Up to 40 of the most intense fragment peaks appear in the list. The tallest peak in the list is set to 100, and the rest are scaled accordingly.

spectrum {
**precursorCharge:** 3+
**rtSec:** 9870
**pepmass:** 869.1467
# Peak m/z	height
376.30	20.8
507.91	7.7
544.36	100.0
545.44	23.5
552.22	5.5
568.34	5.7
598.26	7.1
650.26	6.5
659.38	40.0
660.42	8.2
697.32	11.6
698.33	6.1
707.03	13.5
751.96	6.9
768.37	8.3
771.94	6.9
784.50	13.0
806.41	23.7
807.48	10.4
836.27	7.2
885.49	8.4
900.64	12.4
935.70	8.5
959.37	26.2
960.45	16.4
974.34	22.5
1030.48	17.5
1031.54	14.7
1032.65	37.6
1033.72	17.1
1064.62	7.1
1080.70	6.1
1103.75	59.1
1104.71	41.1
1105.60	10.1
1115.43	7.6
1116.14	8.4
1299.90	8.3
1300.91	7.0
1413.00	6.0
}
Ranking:
* [+229.1629]-AALLGETFAPVLEEEFDPAK[+229.1629] - near certain, 99%
Matched intensity: 76% | From protein: tRNAHis guanylyltransferase (PAPYR_2326, A0ABQ8UR26) | Taxon: Paratrimastix pyriformis | Measured neutral mass: 2604.418 Da
Ion assignments:
376.30	y1
544.36	y3
545.44	y3 M+1
650.26	b11^2+
659.38	y4
660.42	y4 M+1
707.03	b12^2+
751.96	y11^2+
771.94	b13^2+
784.50	b6
806.41	y5
807.48	y5 M+1
836.27	b14^2+
885.49	b7
900.64	b15^2+
935.70	y6
974.34	b16^2+
1032.65	b8
1033.72	b8 M+1
1064.62	y7
1103.75	b9
1104.71	b9 M+1
1299.90	b11
1300.91	b11 M+1
1413.00	b12

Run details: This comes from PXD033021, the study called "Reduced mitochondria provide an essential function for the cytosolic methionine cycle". Organism of origin: Paratrimastix pyriformis. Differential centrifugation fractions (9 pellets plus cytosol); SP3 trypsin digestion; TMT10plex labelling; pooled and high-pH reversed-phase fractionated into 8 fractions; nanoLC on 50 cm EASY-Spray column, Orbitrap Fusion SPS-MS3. Experimental condition: material: cells; tmt channels: differential centrifugation subcellular fractions (LOPIT). Proteins were subjected to digestion with trypsin. The fragmentation method was CID, and the measurements were made on Orbitrap Fusion. Fragment masses are of low resolution, good to about 0.5 m/z.